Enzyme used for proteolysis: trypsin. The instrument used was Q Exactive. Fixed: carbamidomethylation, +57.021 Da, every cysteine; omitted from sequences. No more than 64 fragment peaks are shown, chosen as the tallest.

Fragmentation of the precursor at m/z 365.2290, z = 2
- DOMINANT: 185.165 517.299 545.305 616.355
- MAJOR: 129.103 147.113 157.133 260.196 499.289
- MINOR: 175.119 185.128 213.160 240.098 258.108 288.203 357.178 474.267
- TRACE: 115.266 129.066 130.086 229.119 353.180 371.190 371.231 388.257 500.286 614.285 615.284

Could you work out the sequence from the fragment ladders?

The precursor ion at m/z 365.2290 carries charge 2+, so its neutral mass is 728.443 Da.

Starting from water plus a proton (19.018), the y series reads from the C-terminus:
y1 147.113: +128.095 = K
y2 260.196: +113.083 = L/I
y? 388.257: +128.061 = possibly Q, or A + G (order not shown)
y? 517.299: +129.042 = E
y? 616.355: +99.056 = V
Step from the last y ion to MH+: 113.10 = L/I

These steps get as far as LVE(128.061 Da)LK, leaving the gaps open. Leu and Ile weigh the same, so both are written L.

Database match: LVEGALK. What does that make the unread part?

128.061: GA, 128.059 by calculation
Calculated mass 728.443 Da; observed 728.443 Da.

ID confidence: strong, 95%
Annotated peaks: 147.113 -> y1 | 260.196 -> y2 | 388.257 -> y4 | 517.299 -> y5 | 616.355 -> y6 | 213.160 -> b2 | 129.103 -> y1-H2O | 130.086 -> y1-NH3 | 371.231 -> y4-NH3 | 499.289 -> y5-H2O | 185.165 -> a2 | 129.066 -> internal-GA | 157.133 -> internal-AL-CO | 185.128 -> internal-AL | 229.119 -> internal-VE | 240.098 -> internal-EGA-H2O | 258.108 -> internal-EGA | 357.178 -> internal-VEGA | 371.190 -> internal-EGAL